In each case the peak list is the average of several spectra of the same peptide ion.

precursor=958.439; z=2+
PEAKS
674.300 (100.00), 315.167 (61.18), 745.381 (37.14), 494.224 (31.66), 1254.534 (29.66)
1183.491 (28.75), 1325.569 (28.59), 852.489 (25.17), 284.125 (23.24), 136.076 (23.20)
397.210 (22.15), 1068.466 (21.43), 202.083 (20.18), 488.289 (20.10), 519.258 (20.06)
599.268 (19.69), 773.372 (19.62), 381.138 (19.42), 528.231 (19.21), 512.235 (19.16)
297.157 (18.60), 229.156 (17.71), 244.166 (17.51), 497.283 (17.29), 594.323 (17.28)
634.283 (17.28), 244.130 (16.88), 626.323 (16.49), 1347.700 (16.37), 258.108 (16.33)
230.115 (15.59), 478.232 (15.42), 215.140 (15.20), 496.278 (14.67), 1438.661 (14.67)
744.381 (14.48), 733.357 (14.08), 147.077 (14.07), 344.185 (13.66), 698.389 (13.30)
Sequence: NSLYLAAN[Deamidated]GYDVDAWDK (confidence 99%)
Modified residues: deamidation on N8
Elemental formula: C86H122N20O30
Explained intensity: 33%
Backbone bonds with an ion: 8 of 16
Protein: Tellurite methyltransferase (tehB, P25397)
Species: Escherichia coli
Fragment assignments: 315.167 (b3); 1254.534 (y11); 1325.569 (y12); 136.076 (Y immonium); 202.083 (b2); 519.258 (y4); 297.157 (b3-H2O); 634.283 (y5); 244.130 (y2-H2O); 258.108 (internal AAN[Deamidated]); 478.232 (b4); 1438.661 (y13); 733.357 (y6)

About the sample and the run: Source organism: Escherichia coli. Fragmentation used: HCD.